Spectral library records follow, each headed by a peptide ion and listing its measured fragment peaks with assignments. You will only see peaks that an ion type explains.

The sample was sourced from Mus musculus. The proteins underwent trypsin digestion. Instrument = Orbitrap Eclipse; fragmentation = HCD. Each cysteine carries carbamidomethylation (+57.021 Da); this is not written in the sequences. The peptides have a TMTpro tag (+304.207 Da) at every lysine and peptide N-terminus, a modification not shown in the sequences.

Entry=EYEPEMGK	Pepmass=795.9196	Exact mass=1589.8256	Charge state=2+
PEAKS
#1 136.075/39 (Imm-Y)
#2 199.107/53 (int EP-28)
#3 227.102/83 (int EP)
#4 265.118/25 (int YE-28)
#5 293.112/44 (int YE)
#6 305.214/266 (intact tag)
#7 358.142/54 (int PEM)
#8 406.262/272 (a1)
#9 415.165/24 (int PEMG)
#10 434.256/858 (b1)
#11 451.319/223 (y1)
#12 508.341/346 (y2)
#13 569.325/155 (a2)
#14 597.320/441 (b2)
#15 639.381/336 (y3)
#16 698.367/326 (a3)
#17 708.352/86 (b3-18)
#18 726.362/916 (b3)
#19 768.422/167 (y4)
#20 823.418/46 (b4)
#21 847.462/45 (y5-18)
#22 865.476/999 (y5)
#23 924.462/46 (a5)
#24 952.458/289 (b5)
#25 976.510/76 (y6-18)
#26 994.521/75 (y6)
#27 1055.504/35 (a6)
#28 1083.496/131 (b6)
#29 1140.519/49 (b7)
#30 1157.581/104 (y7)
Conf.: 99%

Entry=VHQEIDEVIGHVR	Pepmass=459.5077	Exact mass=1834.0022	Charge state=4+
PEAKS
#1 110.071/308 (Imm-H)
#2 158.092/31 (y1-17)
#3 167.093/43 (int GH-28)
#4 175.119/249 (y1)
#5 195.088/244 (int GH)
#6 201.123/21 (int ID-28)
#7 206.127/120 (y3(2+))
#8 209.140/36 (int HV-28)
#9 229.118/40 (int ID)
#10 230.114/29 (int QE-28)
#11 234.638/86 (y4(2+))
#12 237.135/40 (int HV)
#13 245.077/84 (int DE)
#14 257.161/54 (y2-17)
#15 258.109/60 (int QE)
#16 266.125/32 (int HQ)
#17 271.175/89 (b2(2+))
#18 274.188/149 (y2)
#19 291.180/35 (y5(2+))
#20 294.156/100 (int GHV)
#21 305.215/86 (intact tag)
#22 308.172/78 (int IGH)
#23 335.204/455 (b3(2+))
#24 340.150/31 (int EID-18)
#25 344.145/22 (int DEV)
#26 358.161/34 (int EID)
#27 376.288/124 (a1)
#28 390.720/22 (b4-18(2+))
#29 391.212/71 (b4-17(2+))
#30 394.220/47 (y3-17)
#31 395.167/23 (int HQE)
#32 399.224/59 (int EVIG)
#33 399.725/848 (b4(2+))
#34 404.283/438 (b1)
#35 407.240/29 (int VIGH)
#36 411.246/125 (y3)
#37 447.754/22 (b5-17(2+))
#38 451.241/97 (y4-17)
#39 456.267/182 (b5(2+))
#40 468.268/999 (y4)
#41 486.219/27 (int QEID)
#42 504.774/44 (b6-18(2+))
#43 505.268/175 (b6-17(2+))
#44 513.347/81 (a2)
#45 513.781/827 (b6(2+))
#46 541.342/431 (b2)
#47 564.329/20 (y5-17)
#48 569.295/32 (b7-18(2+))
#49 569.790/69 (b7-17(2+))
#50 578.302/296 (b7(2+))
#51 581.352/489 (y5)
#52 669.400/62 (b3)
#53 680.420/69 (y6)
#54 798.442/48 (b4)
#55 809.462/40 (y7)
#56 924.489/73 (y8)
#57 1026.553/18 (b6)
#58 1037.573/18 (y9)
Conf.: 99%

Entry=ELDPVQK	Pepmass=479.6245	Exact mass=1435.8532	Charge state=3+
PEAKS
#1 169.133/109 (int PV-28)
#2 197.128/29 (int PV)
#3 226.163/26 (y1(2+))
#4 229.118/12 (int LD)
#5 281.679/43 (y2-17(2+))
#6 305.214/199 (intact tag)
#7 325.187/11 (int PVQ)
#8 406.262/37 (a1)
#9 434.257/225 (b1)
#10 451.319/829 (y1)
#11 519.345/21 (a2)
#12 529.330/22 (b2-18)
#13 547.340/152 (b2)
#14 561.367/57 (y2-18)
#15 562.351/156 (y2-17)
#16 579.378/292 (y2)
#17 644.357/62 (b3-18)
#18 660.436/36 (y3-18)
#19 662.367/999 (b3)
#20 678.445/31 (y3)
#21 759.420/54 (b4)
#22 830.493/15 (a5)
#23 858.487/27 (b5)
Conf.: 99%